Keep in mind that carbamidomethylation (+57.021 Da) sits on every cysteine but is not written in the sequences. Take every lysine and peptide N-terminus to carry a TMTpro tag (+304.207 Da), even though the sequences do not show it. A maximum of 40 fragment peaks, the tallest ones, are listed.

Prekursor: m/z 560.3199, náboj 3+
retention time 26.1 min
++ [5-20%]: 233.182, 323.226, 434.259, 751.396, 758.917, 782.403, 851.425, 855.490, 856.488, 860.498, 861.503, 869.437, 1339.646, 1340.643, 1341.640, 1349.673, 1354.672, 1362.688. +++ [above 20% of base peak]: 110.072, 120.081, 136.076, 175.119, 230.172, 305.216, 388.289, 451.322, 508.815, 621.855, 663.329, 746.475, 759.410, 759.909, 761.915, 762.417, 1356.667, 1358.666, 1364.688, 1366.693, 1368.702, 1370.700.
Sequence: NEDFKYVR
Estimated probability: 90%
Elemental formula: C64[13C]14H121N15[15N]4O21
Precursor error: +2.6 ppm
Intensity explained: 30%
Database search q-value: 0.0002
Organism: Homo sapiens
Observed mass: 1677.938 Da
Order taken from the database: N1-D3, F4-K5, Y6-V7
Peak assignments: {"y1": 175.12, "y5++": 508.82, "b3": 663.33, "b5++": 621.86, "immonium F": 120.08, "immonium Y": 136.08, "intact tag": 305.22}

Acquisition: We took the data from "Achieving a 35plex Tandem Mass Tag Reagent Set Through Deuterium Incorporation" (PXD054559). Sample origin: Homo sapiens. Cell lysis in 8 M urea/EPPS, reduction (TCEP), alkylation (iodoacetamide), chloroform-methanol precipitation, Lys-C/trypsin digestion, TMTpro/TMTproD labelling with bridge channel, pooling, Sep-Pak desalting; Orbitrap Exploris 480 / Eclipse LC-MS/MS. Protein cleavage by trypsin. Method used for fragmentation: HCD.